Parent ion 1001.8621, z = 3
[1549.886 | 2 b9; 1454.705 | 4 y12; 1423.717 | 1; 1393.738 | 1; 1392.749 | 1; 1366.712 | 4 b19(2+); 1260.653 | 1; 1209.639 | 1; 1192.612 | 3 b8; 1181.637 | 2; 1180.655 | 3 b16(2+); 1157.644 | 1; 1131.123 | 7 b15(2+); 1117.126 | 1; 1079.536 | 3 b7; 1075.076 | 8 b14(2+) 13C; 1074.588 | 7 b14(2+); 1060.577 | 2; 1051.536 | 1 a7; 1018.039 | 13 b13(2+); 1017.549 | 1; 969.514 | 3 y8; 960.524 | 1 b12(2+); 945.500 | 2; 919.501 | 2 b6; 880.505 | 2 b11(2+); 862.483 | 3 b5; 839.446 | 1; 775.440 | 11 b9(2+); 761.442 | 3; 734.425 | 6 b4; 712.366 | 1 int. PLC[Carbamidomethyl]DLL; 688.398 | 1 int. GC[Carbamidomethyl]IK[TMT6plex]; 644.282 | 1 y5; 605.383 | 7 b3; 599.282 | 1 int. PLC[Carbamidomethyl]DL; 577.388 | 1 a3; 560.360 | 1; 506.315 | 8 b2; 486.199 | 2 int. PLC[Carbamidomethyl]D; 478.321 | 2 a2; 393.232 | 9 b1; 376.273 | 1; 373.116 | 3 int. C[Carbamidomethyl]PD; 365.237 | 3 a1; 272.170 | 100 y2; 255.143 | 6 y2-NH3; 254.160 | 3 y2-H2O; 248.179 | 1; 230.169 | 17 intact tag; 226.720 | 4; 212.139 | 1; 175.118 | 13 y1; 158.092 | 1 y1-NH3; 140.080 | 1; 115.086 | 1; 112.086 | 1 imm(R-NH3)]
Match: [TMT6plex]-YLVEQGC[Carbamidomethyl]IK[TMT6plex]PLC[Carbamidomethyl]DLLVC[Carbamidomethyl]PDPR - 99%
Modifications: a TMT 6/10/11-plex tag on the N-terminus, carbamidomethylation on C7, a TMT 6/10/11-plex tag on K9, carbamidomethylation on C12 and carbamidomethylation on C17 | Monoisotopic mass: 3002.5797 Da | Intensity explained: 90% | From protein: Importin subunit alpha-1 (IMPA1, Q96321) | Protein positions: 407-427 | Taxon: Arabidopsis thaliana | Observed mass: 3002.564 Da | Order not shown by the fragments: P10-L11, C17-D19

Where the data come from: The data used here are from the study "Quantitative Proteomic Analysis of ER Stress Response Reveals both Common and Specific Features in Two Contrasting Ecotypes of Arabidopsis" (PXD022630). The sample was sourced from Arabidopsis thaliana. The sample: material: whole seedlings. Peptides were produced with trypsin as the protease. Instrument and fragmentation method: Q Exactive, HCD.